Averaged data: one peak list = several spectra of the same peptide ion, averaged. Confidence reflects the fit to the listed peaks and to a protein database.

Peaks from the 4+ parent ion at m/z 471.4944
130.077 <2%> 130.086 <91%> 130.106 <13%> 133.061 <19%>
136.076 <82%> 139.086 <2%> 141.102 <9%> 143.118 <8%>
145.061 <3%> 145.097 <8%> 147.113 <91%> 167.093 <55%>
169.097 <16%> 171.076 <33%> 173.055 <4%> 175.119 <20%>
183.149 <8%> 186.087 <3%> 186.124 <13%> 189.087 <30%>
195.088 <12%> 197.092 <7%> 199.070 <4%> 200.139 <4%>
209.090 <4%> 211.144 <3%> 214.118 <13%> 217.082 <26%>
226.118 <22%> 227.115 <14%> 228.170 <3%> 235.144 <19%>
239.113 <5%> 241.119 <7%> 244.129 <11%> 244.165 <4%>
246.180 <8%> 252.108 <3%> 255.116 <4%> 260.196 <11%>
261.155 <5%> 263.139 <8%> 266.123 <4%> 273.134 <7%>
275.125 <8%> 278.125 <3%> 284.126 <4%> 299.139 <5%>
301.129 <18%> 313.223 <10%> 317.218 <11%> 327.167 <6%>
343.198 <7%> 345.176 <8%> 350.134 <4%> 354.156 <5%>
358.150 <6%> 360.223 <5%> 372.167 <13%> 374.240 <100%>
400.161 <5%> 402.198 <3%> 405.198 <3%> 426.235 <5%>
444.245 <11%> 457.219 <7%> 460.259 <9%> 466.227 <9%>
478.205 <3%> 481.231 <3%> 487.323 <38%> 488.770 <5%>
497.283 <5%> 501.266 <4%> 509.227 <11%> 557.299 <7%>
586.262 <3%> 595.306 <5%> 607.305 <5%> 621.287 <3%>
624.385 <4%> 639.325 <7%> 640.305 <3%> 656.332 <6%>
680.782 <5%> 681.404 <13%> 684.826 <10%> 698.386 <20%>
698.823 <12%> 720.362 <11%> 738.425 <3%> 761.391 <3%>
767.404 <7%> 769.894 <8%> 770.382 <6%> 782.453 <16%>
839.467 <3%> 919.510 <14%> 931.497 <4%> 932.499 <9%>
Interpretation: TDKVYYH(cam)HTGHIGGIK, probability 0.85 or TDKVYYHH(cam)TGHIGGIK, probability 0.10
The doubt is over which residue is modified.
Chemical formula: C85H127N25O24; Backbone bonds with an ion: 14 of 15; Protein's organism: Escherichia coli; Stretches of unproven order: T1-D2
Assigned peaks, taking the likeliest candidate:
374.240 → y4+
147.113 → y1+
130.086 → y1-NH3+
136.076 → Imm-Y
167.093 → int. GH-CO
487.323 → y5+
189.087 → a2+
217.082 → b2+
235.144 → int. VY-CO
782.453 → y8+
919.510 → y9+
681.404 → y7+
698.823 → b11++
195.088 → int. GH
444.245 → b4+
244.129 → int. DK
720.362 → y12++
317.218 → y3+
260.196 → y2+
460.259 → y9++
263.139 → int. VY
769.894 → y13++
345.176 → b3+
343.198 → int. DKV
557.299 → y10++
358.150 → int. YH(cam)
327.167 → b3-H2O+
239.113 → int. HT
607.305 → b5+
624.385 → y6+
244.165 → y5++
199.070 → b2-H2O+
621.287 → b10-H2O++
228.170 → int. KV

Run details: Sample organism: Escherichia coli. Fragmentation was done with HCD.